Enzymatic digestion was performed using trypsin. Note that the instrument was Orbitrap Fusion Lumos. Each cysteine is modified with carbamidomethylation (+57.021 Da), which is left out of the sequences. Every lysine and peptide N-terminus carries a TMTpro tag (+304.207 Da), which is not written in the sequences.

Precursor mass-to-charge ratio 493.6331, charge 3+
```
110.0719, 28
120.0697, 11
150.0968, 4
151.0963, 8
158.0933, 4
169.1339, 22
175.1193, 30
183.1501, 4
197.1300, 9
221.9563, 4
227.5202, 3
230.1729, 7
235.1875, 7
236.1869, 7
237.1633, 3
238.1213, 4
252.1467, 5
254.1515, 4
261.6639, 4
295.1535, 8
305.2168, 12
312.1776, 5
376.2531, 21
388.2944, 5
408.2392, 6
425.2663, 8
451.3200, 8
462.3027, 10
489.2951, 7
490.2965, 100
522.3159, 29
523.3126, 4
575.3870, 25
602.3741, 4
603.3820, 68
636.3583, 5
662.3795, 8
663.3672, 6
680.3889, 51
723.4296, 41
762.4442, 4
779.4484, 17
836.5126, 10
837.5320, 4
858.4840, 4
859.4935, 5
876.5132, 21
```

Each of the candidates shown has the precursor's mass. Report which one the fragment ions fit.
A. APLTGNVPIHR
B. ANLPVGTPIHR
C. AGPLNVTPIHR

Candidate B, ANLPVGTPIHR. Ion types: b and y; matched: 7 for A, 11 for B and 6 for C.

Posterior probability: 99%
Assignments: 175.1193 [y1], 312.1776 [y2], 425.2663 [y3], 522.3159 [y4], 261.6639 [y4^2+], 680.3889 [y6], 779.4484 [y7], 876.5132 [y8], 376.2531 [b1], 490.2965 [b2], 603.3820 [b3], 158.0933 [y1-NH3], 295.1535 [y2-NH3], 408.2392 [y3-NH3], 662.3795 [y6-H2O], 663.3672 [y6-NH3], 858.4840 [y8-H2O], 859.4935 [y8-NH3], 462.3027 [a2], 575.3870 [a3], 169.1339 [internal PV-CO], 197.1300 [internal PV], 254.1515 [internal PVG], 110.0719 [imm(H)], 305.2168 [whole tag]